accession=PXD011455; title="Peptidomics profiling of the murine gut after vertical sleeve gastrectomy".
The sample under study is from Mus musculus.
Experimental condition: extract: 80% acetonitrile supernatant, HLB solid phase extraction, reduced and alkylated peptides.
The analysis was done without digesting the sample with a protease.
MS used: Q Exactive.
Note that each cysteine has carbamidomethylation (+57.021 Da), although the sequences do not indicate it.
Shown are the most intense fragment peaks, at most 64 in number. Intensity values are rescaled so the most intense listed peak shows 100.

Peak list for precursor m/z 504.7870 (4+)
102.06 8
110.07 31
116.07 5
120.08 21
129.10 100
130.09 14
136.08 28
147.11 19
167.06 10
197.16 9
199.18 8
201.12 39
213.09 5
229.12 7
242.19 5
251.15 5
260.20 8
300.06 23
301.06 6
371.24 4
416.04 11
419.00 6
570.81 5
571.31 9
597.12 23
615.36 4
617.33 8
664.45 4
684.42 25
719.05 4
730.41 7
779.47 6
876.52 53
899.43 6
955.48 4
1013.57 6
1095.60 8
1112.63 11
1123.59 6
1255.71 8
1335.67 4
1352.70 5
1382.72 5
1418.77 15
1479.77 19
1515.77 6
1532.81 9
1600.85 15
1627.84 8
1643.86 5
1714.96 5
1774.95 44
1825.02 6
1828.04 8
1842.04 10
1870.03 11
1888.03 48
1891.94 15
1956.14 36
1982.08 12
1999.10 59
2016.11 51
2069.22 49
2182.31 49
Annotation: 102.06 Imm-E, 110.07 Imm-H, 129.10 y1-H2O, 130.09 y1-NH3, 136.08 Imm-Y, 147.11 y1, 242.19 b2, 260.20 y2, 570.81 b10++, 617.33 PDKYI internal, 730.41 PDKYIL internal, 779.47 y6, 876.52 y7, 1013.57 y8, 1123.59 b10-NH3, 1255.71 y10, 1335.67 b12-NH3, 1352.70 b12, 1418.77 y11, 1532.81 y12, 1643.86 b14, 1774.95 y15, 1870.03 b16, 1888.03 y16
Shortlist:
- KLGGKNYELHPDKYILK	near certain
Mods: none; Monoisotopic mass: 2015.1204 Da; Precursor neutral mass: 2015.119 Da; Order taken from the database: G3-K5, E8-L9, K13-Y14